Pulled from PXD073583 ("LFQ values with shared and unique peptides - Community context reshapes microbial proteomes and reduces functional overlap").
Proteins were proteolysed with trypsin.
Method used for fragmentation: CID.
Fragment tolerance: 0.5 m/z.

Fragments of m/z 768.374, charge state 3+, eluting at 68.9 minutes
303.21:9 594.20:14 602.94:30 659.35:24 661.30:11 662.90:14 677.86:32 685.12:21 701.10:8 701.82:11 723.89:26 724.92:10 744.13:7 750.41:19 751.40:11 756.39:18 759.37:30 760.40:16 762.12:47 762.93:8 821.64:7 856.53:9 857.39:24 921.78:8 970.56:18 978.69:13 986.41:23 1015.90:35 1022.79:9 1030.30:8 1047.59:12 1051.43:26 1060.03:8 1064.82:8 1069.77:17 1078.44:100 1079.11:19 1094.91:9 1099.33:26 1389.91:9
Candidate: ALIDDSEIELPEAM(ox)VETQQR
Confidence in the match: 90%
Chemical formula: C96H159N25O38S
Theoretical neutral mass: 2302.0999 Da
Share of listed intensity explained: 36%
Bonds covered: 9 of 19
Protein match: Trigger factor (tig, A0A1M6FL79)
Precursor neutral mass: 2302.100 Da
Residues whose order the peaks leave open: A1-L2, I3-E7, P11-M14, E16-Q18
Annotation: y2 = 303.21 | y5 = 661.30 | y6 = 760.40 | y10²⁺ = 602.94 | y11²⁺ = 659.35 | y12²⁺ = 723.89 | y18²⁺ = 1060.03 | b7 = 744.13 | b8 = 857.39 | b9 = 986.41 | b19²⁺ = 1064.82 | y10-NH3²⁺ or y10-H2O²⁺ = 594.20 | y18-NH3²⁺ or y18-H2O²⁺ = 1051.43 | precursor-H2O³⁺ = 762.12